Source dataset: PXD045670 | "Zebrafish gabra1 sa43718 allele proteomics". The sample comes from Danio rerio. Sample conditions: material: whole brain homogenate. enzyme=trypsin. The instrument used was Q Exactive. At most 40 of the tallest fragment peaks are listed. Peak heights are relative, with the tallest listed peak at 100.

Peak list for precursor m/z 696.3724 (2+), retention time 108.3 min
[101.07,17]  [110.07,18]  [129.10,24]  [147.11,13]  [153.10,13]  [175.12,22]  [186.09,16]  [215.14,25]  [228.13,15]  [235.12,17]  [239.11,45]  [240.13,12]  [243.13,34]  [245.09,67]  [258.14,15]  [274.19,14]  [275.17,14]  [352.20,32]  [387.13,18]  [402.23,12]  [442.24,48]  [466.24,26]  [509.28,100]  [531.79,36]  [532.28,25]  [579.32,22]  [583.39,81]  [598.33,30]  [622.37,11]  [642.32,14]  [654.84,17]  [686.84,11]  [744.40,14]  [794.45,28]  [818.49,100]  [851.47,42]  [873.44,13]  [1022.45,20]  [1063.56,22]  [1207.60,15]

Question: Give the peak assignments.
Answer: y(1)+ (147.11), y(2)+ (275.17), y(4)+ (509.28), y(5)+ (622.37), y(7)+ (818.49), y(9)++ (531.79), b(2)+ (243.13), y(1)-H2O+ (129.10), y(2)-NH3+ (258.14), a(2)+ (215.14), Imm-Q (101.07), Imm-H (110.07)

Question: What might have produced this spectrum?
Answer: IESPM(ox)PVIPHQK
Conf.: 99%
Lower-ranked matches: n/a

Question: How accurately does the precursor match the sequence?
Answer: Using the theoretical m/z of 696.3712, one obtains an error of +1.7 ppm.

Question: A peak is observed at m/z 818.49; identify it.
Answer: m/z 818.49 represents y(7)+, namely the last 7 residues (PVIPHQK), charge 1+.

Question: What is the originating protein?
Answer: LIM domain-binding protein 3a isoform 2 (ldb3a, A0AB13ABV2), residues 97 to 108.

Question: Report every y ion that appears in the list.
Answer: y1, y2, y4, y5, y7 and y9.